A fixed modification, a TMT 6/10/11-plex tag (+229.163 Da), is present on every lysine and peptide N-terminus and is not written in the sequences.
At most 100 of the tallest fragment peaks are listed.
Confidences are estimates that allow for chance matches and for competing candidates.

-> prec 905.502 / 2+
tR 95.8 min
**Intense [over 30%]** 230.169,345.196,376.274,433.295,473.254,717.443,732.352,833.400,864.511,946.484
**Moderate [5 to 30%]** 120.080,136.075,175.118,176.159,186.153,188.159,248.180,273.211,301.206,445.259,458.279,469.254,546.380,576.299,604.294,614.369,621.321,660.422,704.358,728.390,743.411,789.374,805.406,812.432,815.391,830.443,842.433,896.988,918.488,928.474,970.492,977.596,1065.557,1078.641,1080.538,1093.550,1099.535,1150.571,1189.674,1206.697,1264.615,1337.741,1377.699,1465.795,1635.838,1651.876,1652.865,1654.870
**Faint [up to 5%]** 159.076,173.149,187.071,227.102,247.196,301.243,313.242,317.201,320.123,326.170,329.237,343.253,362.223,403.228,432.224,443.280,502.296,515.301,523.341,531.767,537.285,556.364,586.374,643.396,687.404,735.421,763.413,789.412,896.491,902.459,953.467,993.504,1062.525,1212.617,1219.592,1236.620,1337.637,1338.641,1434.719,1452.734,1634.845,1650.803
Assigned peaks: tag ion (230.17), y2 (433.30), b5 (833.40), b4 (732.35), b2 (473.25), y5 (717.44), b1 (345.20), y6 (864.51), b6 (946.48), y1 (376.27), b3 (604.29), b9 (1264.62), b7 (1093.55), y8 (1078.64), y7 (977.60), a3 (576.30), y3 (546.38), a4 (704.36), a2 (445.26), prec-NH3^2+ (896.99), a6 (918.49), F immonium (120.08), b5-H2O (815.39), b8 (1150.57), b6-H2O (928.47), y4 (660.42), a5 (805.41), b10 (1377.70), y10 (1337.74), a7 (1065.56), y9 (1206.70), y9-NH3 (1189.67), y11 (1465.80), a1 (317.20), prec-H2O^2+ (896.49), a9 (1236.62), y4-NH3 (643.40), b11 (1434.72), LFGN internal (432.22)
Potential peptides:
1. DQMQTLFGNIGK, 99%
Modifications: only the fixed ones
Formula: C74[13C]8H134N18[15N]2O23S
Monoisotopic mass: 1808.9860 Da
Share of listed intensity explained: 71%
Cleavages seen: 11 of 11
Taxon: Drosophila melanogaster
Order taken from the database: none

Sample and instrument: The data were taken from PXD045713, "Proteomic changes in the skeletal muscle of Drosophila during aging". Organism(s): Drosophila melanogaster. The sample: run type: fraction series; strain: w1118; material: thorax (skeletal muscle), male; mixed conditions: age 1 week and 8 weeks; fraction: 4. Peptides were produced with trypsin as the protease. Instrument: Orbitrap Fusion, HCD.